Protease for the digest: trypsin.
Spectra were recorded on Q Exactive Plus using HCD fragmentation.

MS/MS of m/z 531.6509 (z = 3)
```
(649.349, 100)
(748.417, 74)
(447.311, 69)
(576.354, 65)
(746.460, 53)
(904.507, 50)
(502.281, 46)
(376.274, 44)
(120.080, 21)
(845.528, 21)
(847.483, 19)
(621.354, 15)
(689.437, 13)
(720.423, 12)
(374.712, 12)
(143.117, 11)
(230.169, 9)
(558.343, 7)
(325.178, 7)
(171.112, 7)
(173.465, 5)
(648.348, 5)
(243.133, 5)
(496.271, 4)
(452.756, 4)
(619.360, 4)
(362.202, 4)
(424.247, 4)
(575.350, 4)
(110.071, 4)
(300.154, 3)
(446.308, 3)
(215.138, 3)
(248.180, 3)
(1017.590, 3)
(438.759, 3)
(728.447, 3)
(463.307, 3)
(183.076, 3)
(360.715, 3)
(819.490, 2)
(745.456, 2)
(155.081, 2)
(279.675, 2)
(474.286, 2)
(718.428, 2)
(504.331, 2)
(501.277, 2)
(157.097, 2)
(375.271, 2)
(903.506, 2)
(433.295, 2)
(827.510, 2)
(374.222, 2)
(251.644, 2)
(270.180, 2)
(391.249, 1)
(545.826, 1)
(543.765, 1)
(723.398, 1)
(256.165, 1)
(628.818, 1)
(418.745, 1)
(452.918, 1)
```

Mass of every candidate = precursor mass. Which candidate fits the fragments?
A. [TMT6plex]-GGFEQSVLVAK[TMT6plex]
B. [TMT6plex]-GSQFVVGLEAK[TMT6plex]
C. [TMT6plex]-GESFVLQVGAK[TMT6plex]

B
Matching the b and y ions to the spectrum gives 2 for A, 13 for B and 3 for C.

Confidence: confident, 99%
Peak assignments:
| m/z | ion |
|---|---|
| 120.080 | Imm-F |
| 143.117 | internal GL-CO |
| 157.097 | internal VG |
| 171.112 | internal GL |
| 215.138 | internal LE-CO |
| 230.169 | cleaved tag |
| 243.133 | internal LE |
| 256.165 | internal VVG |
| 270.180 | internal VGL |
| 279.675 | y3-H2O++ |
| 300.154 | internal GLE |
| 374.222 | b2 |
| 376.274 | y1 |
| 447.311 | y2 |
| 474.286 | a3 |
| 502.281 | b3 |
| 558.343 | y3-H2O |
| 576.354 | y3 |
| 621.354 | a4 |
| 649.349 | b4 |
| 689.437 | y4 |
| 720.423 | a5 |
| 728.447 | y5-H2O |
| 746.460 | y5 |
| 748.417 | b5 |
| 819.490 | a6 |
| 827.510 | y6-H2O |
| 845.528 | y6 |
| 847.483 | b6 |
| 904.507 | b7 |
| 1017.590 | b8 |